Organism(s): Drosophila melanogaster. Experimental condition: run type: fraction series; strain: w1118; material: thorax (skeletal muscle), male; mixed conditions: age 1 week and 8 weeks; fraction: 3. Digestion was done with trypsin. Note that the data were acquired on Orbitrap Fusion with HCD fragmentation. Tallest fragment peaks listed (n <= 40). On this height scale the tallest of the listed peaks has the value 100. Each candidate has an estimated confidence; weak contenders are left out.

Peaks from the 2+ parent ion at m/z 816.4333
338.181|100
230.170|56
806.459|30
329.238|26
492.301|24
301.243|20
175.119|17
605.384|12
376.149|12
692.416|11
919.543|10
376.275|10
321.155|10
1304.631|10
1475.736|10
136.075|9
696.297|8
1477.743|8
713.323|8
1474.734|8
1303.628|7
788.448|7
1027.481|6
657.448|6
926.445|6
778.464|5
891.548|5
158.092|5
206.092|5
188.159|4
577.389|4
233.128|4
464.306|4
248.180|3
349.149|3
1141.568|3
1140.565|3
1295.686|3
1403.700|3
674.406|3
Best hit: (tmt)-VYISNIPYDYR [high, 99%]
Modified residues: a TMT 6/10/11-plex tag on the N-terminus
Formula: C74[13C]4H115N16[15N]O21
Monoisotopic mass: 1630.8558 Da
Mass error: -2.3 ppm
Organism: Drosophila melanogaster
Order not fixed by the main ion series: P7-D9
Assigned peaks: 338.181: y2; 230.170: intact tag; 806.459: b5; 329.238: b1; 492.301: b2; 301.243: a1; 175.119: y1; 605.384: b3; 376.149: internal PYD; 692.416: b4; 919.543: b6; 321.155: y2-17; 1304.631: y10 13C; 136.075: immonium Y; 696.297: y5-17; 713.323: y5; 1303.628: y10; 788.448: b5-18; 1027.481: y8; 778.464: a5; 891.548: a6; 158.092: y1-17; 577.389: a3; 464.306: a2; 1141.568: y9 13C; 1140.565: y9; 674.406: b4-18